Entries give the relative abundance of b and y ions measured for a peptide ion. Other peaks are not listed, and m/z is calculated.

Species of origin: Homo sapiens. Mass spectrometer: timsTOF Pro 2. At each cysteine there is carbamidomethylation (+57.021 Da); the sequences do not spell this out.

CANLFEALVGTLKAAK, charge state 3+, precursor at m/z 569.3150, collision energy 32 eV
289.187 194 y3+
346.118 731 b3+
394.255 354 y8++
417.282 280 y4+
450.797 283 y9++
459.202 380 b4+
486.316 26 y10++
530.366 234 y5+
550.837 445 y11++
606.270 243 b5+
624.372 217 y12++
631.414 300 y6+
680.914 314 y13++
688.435 999 y7+
735.313 337 b6+
737.935 431 y14++
773.454 185 y15++
787.504 677 y8+
806.350 237 b7+
900.588 271 y9+
919.434 117 b8+
971.625 411 y10+
1100.667 148 y11+
1247.736 131 y12+

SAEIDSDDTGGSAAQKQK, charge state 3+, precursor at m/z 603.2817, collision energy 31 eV
288.119 469 b3+
401.203 347 b4+
437.741 585 y9++
516.230 627 b5+
545.778 548 y11++
602.362 360 y5+
603.292 518 y12++
646.807 500 y13++
704.321 877 y14++
760.863 652 y15++
817.453 122 y8+
825.384 646 y16++
860.903 505 y17++
874.474 999 y9+
975.522 512 y10+
1090.549 475 y11+

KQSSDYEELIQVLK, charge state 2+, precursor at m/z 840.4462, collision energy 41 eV
344.193 916 b3+
487.324 807 y4+
546.252 641 b5+
709.315 999 b6+
713.492 233 y6+
838.358 208 b7+
842.535 541 y7+
967.400 641 b8+
1134.641 366 y9+
1321.627 441 b11+
1420.695 166 b12+
1423.731 541 y12+

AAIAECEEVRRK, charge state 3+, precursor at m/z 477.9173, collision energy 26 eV
256.166 128 b3+
344.217 231 y5++
488.753 199 y7++
553.275 486 y8++
588.793 999 y9++
645.335 334 y10++
680.854 166 y11++
687.426 206 y5+